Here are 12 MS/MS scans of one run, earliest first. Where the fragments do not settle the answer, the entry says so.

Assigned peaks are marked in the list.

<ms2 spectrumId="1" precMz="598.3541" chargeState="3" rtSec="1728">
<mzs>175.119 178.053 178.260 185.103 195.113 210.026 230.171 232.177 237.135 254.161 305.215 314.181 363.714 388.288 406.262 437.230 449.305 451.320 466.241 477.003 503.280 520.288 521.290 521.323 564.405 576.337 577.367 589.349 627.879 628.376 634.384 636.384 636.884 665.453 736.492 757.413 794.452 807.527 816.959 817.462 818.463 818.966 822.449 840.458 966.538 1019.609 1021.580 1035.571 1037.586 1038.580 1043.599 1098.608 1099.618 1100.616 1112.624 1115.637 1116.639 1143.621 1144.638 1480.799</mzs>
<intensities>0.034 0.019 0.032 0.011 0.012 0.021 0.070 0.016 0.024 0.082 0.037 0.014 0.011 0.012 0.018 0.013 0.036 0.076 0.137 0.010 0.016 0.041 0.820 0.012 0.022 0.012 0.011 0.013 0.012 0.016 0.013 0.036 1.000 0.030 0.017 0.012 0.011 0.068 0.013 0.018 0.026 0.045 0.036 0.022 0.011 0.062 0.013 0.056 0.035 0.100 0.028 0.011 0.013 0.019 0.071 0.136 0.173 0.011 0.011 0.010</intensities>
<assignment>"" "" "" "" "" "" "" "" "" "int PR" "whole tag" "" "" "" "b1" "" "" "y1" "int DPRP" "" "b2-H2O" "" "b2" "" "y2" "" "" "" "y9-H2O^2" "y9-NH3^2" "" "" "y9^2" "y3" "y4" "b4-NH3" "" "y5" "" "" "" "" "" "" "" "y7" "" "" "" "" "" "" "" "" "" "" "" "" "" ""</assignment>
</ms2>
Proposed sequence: (tmtpro)-TDPRPDAATIK(tmtpro)
Probability: 0.99
Formula: C66[13C]14H135N17[15N]4O24
Calculated mass: 1792.0340 Da
Error: +3.6 ppm
Precursor neutral mass: 1792.040 Da

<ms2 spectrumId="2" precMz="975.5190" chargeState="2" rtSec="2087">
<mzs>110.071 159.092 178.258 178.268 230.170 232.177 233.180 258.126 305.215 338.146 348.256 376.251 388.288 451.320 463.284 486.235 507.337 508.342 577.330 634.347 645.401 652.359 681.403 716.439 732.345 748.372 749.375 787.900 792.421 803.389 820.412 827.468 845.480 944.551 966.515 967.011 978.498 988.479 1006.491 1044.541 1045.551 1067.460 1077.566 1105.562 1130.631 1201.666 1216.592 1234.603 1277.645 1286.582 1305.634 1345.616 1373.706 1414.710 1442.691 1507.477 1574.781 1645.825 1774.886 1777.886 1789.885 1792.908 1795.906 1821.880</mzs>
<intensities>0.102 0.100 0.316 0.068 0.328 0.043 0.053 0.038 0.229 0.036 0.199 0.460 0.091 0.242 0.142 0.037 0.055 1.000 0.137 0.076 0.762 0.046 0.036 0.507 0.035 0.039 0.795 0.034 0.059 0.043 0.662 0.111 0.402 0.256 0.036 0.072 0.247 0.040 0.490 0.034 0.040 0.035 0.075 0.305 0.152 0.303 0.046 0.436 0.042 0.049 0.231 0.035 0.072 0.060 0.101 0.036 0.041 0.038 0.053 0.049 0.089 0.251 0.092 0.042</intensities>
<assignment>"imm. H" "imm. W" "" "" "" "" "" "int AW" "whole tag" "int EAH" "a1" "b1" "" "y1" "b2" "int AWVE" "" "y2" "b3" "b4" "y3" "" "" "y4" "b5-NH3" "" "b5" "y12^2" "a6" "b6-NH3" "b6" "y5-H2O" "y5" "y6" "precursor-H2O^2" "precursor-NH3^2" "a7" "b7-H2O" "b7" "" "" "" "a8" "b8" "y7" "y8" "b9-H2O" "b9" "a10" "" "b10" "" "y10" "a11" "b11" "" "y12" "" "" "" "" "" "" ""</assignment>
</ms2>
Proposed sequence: (tmtpro)-ASNGDAWVEAHGK(tmtpro)
Probability: 0.99
Formula: C73[13C]14H134N20[15N]4O26
Calculated mass: 1949.0252 Da
Error: -0.9 ppm
Precursor neutral mass: 1949.023 Da

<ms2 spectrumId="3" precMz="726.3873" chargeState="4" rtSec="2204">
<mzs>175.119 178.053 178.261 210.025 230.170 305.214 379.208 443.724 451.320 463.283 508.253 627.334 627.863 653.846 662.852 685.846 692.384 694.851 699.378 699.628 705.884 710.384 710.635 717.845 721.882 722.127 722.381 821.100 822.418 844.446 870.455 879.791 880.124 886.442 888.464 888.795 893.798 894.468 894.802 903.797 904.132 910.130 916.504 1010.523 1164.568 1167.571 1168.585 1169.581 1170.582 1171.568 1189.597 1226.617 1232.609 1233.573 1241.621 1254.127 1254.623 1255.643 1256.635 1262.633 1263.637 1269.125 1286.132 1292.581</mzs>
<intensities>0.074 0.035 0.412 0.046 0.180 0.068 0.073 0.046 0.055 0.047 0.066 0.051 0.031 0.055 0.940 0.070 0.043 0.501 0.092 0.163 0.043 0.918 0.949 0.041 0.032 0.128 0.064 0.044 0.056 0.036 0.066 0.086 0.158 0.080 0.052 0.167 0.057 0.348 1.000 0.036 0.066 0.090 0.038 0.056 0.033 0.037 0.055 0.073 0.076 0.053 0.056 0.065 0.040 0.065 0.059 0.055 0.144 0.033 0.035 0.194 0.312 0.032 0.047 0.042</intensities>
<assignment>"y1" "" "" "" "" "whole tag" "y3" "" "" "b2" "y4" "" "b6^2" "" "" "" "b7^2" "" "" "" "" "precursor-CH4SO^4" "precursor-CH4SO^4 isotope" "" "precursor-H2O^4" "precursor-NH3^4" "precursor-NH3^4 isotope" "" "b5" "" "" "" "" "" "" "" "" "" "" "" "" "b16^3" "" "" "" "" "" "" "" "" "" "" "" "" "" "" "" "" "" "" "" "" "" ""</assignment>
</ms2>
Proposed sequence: (tmtpro)-SAETEK(tmtpro)EMATM(ox)K(tmtpro)EEFGR
Probability: 0.65
Not ruled out: (tmtpro)-SAETEK(tmtpro)EM(ox)ATMK(tmtpro)EEFGR (0.20)
Precursor neutral mass: 2901.520 Da

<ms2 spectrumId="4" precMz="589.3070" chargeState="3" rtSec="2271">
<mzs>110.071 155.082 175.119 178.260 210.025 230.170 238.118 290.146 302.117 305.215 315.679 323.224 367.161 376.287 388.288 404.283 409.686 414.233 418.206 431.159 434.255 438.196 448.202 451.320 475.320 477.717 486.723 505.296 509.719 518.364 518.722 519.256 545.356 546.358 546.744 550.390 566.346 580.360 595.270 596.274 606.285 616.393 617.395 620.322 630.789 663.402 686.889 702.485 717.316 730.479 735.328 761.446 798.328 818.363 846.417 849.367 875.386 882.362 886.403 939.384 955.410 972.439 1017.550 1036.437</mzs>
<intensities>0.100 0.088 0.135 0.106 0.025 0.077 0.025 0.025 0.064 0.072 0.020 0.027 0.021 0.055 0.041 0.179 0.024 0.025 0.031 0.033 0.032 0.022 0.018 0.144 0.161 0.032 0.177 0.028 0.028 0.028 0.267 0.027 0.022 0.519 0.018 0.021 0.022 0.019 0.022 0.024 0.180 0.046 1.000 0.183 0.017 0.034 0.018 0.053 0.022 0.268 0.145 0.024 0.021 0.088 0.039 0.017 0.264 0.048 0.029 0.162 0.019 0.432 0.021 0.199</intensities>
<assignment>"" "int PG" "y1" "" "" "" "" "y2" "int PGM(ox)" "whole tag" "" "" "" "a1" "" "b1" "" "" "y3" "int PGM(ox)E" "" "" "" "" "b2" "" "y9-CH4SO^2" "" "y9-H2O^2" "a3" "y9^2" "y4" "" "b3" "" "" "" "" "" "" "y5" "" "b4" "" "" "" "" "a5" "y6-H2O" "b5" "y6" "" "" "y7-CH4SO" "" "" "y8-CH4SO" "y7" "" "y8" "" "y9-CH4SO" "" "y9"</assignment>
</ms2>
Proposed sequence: (tmtpro)-VAAALPGM(ox)ESTQDR
Probability: 0.99
Formula: C67[13C]7H125N19[15N]2O26S
Calculated mass: 1764.9001 Da
Error: -0.5 ppm
Precursor neutral mass: 1764.899 Da

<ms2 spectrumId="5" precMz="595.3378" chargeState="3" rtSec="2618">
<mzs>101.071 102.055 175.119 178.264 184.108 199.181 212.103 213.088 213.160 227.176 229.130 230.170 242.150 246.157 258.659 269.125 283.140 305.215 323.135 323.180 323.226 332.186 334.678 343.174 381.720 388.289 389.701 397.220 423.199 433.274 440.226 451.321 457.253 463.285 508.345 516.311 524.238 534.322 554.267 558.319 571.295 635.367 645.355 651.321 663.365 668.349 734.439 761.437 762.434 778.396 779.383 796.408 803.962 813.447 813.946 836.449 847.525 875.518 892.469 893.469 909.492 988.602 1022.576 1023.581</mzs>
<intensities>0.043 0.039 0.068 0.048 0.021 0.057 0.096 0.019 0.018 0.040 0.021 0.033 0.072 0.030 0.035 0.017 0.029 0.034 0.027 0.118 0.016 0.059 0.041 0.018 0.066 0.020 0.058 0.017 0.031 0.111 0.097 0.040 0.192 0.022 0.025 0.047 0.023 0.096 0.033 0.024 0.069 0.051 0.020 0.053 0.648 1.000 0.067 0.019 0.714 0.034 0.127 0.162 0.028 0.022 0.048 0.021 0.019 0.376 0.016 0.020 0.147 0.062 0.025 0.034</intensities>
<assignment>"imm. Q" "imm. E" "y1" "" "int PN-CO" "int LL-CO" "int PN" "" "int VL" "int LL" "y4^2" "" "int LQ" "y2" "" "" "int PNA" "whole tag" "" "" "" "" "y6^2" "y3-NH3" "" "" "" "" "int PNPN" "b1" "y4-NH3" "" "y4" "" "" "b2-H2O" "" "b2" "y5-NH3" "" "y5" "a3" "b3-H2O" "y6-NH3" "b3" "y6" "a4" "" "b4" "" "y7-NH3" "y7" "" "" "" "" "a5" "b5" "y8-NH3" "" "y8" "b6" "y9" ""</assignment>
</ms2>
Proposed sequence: (tmtpro)-QTEVLLQPNPNAR
Probability: 0.99
Formula: C71[13C]7H131N21[15N]2O24
Calculated mass: 1782.9913 Da
Error: +0.2 ppm
Precursor neutral mass: 1782.992 Da

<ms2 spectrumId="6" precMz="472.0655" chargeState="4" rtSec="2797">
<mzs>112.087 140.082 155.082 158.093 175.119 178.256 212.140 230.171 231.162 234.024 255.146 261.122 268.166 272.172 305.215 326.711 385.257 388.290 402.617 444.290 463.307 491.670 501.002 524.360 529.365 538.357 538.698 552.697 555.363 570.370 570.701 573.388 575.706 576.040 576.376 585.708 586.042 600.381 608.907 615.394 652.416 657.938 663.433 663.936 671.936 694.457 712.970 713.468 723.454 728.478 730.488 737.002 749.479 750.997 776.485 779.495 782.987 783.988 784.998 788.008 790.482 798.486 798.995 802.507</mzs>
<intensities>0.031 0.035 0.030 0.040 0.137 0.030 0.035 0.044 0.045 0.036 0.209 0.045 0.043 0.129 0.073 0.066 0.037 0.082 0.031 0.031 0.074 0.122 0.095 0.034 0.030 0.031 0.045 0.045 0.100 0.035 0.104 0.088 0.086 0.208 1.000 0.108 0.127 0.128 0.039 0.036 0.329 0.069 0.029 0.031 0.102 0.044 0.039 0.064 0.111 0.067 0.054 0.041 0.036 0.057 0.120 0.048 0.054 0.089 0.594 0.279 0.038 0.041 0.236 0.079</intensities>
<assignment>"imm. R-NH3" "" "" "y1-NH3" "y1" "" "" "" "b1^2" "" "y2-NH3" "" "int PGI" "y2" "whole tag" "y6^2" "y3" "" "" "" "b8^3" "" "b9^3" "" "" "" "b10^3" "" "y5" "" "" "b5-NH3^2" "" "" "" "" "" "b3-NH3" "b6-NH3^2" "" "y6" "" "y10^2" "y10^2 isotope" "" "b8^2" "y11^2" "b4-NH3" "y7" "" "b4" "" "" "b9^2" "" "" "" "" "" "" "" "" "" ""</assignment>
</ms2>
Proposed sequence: (tmtpro)-RVGLK(tmtpro)APGIIPR
Probability: 0.99
Formula: C74[13C]14H155N21[15N]4O19
Calculated mass: 1884.2282 Da
Error: +2.5 ppm
Precursor neutral mass: 1884.233 Da

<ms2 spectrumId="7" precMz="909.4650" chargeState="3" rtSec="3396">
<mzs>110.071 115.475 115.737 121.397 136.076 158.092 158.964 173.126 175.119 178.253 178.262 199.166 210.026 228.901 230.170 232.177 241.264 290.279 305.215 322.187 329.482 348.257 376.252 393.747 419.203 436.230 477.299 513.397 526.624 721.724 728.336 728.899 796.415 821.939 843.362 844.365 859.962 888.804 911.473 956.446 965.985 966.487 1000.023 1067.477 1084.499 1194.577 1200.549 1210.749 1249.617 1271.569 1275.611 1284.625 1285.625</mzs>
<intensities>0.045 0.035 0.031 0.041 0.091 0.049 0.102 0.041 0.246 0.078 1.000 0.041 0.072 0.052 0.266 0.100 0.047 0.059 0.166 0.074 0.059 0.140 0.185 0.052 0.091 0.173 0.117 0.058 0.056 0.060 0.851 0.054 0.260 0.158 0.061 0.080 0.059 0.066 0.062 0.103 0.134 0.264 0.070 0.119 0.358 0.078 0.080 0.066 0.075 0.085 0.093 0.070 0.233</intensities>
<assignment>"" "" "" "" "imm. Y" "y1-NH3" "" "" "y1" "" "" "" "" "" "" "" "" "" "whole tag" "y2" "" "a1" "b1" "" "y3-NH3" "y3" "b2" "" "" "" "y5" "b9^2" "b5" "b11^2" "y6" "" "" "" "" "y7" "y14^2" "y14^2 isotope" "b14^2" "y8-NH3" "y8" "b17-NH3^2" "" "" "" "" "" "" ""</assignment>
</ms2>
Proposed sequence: (tmtpro)-ATGFDGGNK(tmtpro)ADQLDYENFR
Probability: 0.99
Formula: C107[13C]14H182N28[15N]4O39
Calculated mass: 2725.3593 Da
Error: +5.1 ppm
Precursor neutral mass: 2725.373 Da

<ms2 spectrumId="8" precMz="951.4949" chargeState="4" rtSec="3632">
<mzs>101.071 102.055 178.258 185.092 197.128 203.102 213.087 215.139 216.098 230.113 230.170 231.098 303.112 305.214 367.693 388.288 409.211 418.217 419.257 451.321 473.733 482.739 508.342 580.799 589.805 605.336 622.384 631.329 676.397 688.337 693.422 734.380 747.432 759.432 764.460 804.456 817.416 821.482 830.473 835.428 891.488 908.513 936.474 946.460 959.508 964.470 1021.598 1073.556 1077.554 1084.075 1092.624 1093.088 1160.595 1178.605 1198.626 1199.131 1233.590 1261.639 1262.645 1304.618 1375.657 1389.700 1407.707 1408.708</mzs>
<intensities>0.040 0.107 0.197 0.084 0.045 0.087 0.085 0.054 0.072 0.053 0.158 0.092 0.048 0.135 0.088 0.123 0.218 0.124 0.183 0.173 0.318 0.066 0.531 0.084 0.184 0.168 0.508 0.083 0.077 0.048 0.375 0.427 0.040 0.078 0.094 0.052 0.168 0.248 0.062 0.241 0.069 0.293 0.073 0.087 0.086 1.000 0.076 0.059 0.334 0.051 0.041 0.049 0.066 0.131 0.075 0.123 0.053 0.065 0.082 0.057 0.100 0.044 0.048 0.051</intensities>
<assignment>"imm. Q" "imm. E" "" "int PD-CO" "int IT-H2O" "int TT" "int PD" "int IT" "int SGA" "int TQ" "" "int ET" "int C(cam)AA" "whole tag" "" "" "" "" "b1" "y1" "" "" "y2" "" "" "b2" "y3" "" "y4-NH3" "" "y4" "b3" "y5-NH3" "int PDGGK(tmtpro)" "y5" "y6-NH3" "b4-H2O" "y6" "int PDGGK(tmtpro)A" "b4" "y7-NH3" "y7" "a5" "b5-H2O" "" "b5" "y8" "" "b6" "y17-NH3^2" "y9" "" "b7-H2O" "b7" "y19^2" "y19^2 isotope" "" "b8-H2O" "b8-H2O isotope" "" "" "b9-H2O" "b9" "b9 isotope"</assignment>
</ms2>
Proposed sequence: (tmtpro)-NWETEITTQPDGGK(tmtpro)AENC(cam)AALSGAANGK(tmtpro)
Probability: 0.99
Formula: C143[13C]21H263N39[15N]6O55S
Calculated mass: 3801.9414 Da
Error: +2.4 ppm
Precursor neutral mass: 3801.950 Da

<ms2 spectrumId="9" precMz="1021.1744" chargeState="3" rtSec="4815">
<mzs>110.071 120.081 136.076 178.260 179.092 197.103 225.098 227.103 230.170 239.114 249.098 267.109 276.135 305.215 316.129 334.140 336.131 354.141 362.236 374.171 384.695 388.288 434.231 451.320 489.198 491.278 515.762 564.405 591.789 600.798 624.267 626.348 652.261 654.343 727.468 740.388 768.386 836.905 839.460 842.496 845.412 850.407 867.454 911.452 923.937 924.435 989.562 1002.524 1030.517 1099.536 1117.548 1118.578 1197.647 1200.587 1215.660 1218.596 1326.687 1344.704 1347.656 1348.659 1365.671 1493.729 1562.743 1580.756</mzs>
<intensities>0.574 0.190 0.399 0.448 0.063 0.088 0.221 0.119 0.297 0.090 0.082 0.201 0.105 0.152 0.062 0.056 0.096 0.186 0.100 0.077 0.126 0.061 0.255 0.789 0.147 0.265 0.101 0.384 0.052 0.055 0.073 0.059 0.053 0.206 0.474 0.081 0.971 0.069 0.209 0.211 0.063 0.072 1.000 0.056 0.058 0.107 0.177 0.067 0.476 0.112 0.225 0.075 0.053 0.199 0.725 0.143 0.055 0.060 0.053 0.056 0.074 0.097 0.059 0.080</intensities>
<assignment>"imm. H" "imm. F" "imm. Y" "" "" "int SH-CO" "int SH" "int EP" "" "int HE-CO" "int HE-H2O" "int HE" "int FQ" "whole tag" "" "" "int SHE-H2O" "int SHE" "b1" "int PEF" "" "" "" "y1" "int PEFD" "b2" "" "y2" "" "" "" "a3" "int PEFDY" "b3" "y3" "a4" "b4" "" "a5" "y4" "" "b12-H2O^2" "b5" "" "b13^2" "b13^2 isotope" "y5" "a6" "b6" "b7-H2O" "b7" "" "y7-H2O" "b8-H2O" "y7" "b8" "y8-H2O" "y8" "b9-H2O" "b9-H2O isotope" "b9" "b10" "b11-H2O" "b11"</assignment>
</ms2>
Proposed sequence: (tmtpro)-GEYNVYSTFQSHEPEFDYLK(tmtpro)
Probability: 0.99
Formula: C129[13C]14H203N27[15N]4O43
Calculated mass: 3060.5002 Da
Error: +0.4 ppm
Precursor neutral mass: 3060.501 Da

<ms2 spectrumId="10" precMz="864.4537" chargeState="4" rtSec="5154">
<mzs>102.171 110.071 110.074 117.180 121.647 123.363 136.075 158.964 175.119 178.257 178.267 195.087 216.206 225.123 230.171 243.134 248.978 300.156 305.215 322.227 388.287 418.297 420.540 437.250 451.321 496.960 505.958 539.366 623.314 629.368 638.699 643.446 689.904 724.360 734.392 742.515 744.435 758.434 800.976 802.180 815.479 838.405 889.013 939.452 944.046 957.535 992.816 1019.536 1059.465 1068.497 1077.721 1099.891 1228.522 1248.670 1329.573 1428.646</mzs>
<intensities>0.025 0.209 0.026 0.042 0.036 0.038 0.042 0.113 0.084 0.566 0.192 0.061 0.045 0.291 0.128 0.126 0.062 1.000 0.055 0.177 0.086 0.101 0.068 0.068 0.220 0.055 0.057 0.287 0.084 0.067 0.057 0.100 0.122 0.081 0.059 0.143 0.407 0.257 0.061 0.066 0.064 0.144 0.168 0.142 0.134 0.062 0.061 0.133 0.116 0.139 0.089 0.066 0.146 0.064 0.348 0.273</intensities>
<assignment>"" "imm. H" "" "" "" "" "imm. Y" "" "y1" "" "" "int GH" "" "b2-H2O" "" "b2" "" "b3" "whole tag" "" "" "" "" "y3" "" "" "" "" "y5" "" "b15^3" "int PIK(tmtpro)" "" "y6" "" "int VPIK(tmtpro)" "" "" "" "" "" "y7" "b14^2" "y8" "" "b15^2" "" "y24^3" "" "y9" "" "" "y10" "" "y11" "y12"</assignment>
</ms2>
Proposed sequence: (ac)-SIGVPIK(tmtpro)VLHEAEGHIVTC(cam)ETNTGEVYR
Probability: 0.99
Formula: C145[13C]7H245N39[15N]2O48S
Calculated mass: 3453.7887 Da
Error: -0.9 ppm
Precursor neutral mass: 3453.786 Da

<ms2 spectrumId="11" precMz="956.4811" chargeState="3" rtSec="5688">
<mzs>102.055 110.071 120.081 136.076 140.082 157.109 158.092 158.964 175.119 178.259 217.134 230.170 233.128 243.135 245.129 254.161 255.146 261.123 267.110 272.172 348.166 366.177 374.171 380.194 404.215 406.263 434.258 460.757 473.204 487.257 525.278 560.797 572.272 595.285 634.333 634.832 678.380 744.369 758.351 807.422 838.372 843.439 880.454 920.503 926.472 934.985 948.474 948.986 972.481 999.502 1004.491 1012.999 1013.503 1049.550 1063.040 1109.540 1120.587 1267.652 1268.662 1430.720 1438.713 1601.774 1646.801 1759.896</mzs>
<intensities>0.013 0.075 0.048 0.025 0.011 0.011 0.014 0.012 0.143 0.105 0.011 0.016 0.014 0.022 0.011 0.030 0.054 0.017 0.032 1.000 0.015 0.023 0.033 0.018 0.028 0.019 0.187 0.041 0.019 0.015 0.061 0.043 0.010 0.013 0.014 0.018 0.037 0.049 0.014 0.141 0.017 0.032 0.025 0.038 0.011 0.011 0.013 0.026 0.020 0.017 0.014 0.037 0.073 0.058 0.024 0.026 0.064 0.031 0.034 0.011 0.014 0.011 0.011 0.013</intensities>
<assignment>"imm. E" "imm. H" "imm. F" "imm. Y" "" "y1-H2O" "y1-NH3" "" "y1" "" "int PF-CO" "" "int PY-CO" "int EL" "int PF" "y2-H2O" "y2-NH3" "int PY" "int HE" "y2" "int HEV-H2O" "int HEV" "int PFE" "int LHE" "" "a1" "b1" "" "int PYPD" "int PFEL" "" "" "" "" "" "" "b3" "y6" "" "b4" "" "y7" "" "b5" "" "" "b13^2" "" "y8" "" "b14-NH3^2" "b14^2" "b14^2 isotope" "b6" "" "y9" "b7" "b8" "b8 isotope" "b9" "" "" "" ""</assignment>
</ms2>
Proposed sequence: (tmtpro)-EPFELEAFYTNLHEVPYPDPR
Probability: 0.99
Formula: C128[13C]7H192N28[15N]2O39
Calculated mass: 2866.4139 Da
Error: +2.7 ppm
Precursor neutral mass: 2866.421 Da

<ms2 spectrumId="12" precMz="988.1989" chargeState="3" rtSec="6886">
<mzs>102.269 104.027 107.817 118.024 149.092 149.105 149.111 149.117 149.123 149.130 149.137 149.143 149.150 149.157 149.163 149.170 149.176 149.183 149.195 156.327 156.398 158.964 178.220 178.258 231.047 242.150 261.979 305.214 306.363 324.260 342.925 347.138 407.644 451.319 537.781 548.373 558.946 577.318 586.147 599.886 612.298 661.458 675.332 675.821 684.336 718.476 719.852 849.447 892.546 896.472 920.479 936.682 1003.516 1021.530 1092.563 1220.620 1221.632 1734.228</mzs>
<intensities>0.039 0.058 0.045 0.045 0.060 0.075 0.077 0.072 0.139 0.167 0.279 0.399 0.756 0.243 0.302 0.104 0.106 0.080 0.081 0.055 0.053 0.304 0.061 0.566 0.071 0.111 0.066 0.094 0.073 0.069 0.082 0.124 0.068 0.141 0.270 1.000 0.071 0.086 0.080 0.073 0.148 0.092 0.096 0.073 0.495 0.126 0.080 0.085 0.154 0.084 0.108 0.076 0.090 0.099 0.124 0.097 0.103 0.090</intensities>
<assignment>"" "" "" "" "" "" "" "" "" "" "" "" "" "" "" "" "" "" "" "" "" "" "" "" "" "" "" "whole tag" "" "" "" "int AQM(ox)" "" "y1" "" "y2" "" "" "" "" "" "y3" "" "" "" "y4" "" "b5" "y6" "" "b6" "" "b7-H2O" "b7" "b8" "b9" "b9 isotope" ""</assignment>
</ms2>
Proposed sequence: (tmtpro)-VAMQDATAQM(ox)AMLQFISSGLPK(tmtpro)
Probability: 0.90
Formula: C117[13C]14H218N28[15N]4O38S3
Calculated mass: 2961.5623 Da
Error: +4.2 ppm
Precursor neutral mass: 2961.575 Da

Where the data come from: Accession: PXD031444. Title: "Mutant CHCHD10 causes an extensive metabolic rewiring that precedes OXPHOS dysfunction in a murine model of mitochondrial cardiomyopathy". Material from Mus musculus was analysed. The sample: material: heart. The proteins were cleaved with trypsin. Spectra were acquired by HCD fragmentation; the instrument was Orbitrap Fusion Lumos.